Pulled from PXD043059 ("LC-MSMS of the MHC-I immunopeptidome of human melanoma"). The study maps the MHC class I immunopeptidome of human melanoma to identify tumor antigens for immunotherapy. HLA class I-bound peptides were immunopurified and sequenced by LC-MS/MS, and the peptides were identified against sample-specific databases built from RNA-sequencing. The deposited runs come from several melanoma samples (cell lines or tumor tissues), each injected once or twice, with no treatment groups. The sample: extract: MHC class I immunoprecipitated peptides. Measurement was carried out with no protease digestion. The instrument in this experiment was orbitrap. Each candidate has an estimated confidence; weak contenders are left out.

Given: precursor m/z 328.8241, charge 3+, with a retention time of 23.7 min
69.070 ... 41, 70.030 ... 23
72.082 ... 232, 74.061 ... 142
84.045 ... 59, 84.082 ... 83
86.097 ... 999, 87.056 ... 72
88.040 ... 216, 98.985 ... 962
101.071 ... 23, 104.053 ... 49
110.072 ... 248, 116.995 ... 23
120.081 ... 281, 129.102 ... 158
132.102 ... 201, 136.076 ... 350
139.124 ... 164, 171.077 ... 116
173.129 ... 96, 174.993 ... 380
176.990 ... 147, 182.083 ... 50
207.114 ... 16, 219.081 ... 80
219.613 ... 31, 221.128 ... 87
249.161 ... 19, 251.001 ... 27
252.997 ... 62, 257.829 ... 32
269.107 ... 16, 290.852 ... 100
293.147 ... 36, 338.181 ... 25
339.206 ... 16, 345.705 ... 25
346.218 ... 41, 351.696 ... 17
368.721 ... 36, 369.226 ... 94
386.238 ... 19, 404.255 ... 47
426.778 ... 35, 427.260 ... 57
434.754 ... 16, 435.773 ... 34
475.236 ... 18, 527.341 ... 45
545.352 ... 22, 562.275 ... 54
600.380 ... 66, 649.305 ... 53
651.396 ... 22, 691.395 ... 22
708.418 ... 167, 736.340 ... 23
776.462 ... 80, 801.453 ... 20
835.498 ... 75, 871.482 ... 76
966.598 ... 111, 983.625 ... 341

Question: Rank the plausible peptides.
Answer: TFSSSHRY
How sure: 0.99

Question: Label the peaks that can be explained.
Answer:
74.061 → a1
110.072 → immonium H
120.081 → immonium F
136.076 → immonium Y
182.083 → y1
221.128 → a2
338.181 → y2
475.236 → y3
562.275 → y4
649.305 → y5
736.340 → y6

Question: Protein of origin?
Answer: Protein transport protein Sec31A (SEC31A, O94979), residues 62 to 69.

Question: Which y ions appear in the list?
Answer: y1, y2, y3, y4, y5 and y6.

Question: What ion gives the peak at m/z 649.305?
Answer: m/z 649.305, ion y5, the last 5 residues (SSHRY), charge 1+.